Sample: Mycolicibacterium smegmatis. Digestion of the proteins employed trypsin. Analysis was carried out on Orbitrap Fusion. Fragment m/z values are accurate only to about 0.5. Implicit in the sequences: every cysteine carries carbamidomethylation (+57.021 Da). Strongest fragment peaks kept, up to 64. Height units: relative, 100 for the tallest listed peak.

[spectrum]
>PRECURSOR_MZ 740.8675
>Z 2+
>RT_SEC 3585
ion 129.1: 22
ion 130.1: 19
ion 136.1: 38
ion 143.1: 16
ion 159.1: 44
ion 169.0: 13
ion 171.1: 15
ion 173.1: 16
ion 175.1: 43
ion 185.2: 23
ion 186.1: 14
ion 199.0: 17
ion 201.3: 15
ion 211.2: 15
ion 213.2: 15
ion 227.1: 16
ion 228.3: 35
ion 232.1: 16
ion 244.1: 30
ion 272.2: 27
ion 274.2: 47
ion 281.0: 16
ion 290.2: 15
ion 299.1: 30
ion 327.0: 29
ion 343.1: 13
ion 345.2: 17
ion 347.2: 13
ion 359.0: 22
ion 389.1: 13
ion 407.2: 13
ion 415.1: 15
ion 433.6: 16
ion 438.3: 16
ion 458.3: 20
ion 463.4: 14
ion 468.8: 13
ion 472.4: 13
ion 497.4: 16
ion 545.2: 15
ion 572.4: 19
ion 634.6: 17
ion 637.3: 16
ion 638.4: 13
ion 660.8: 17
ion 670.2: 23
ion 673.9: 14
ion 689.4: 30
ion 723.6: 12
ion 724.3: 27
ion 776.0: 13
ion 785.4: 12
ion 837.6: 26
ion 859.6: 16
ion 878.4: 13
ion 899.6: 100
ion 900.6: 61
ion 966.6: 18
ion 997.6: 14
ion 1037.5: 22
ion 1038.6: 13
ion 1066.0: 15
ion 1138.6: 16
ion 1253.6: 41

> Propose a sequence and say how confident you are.
VQDTAELSFTDVR (0.99)

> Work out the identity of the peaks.
175.1: y1+
211.2: b2-NH3+
228.3: b2+
274.2: y2+
343.1: b3+
389.1: y3+
497.4: b5-H2O+
637.3: y5+
724.3: y6+
837.6: y7+
966.6: y8+
1037.5: y9+
1038.6: y9+ 13C
1138.6: y10+
1253.6: y11+

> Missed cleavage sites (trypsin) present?
Missed cleavages: none.

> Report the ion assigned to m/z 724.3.
At m/z 724.3 the ion is y6+, which denotes the last 6 residues (SFTDVR), charge 1+.

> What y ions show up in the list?
y1, y2, y3, y5, y6, y7, y8, y9, y10 and y11.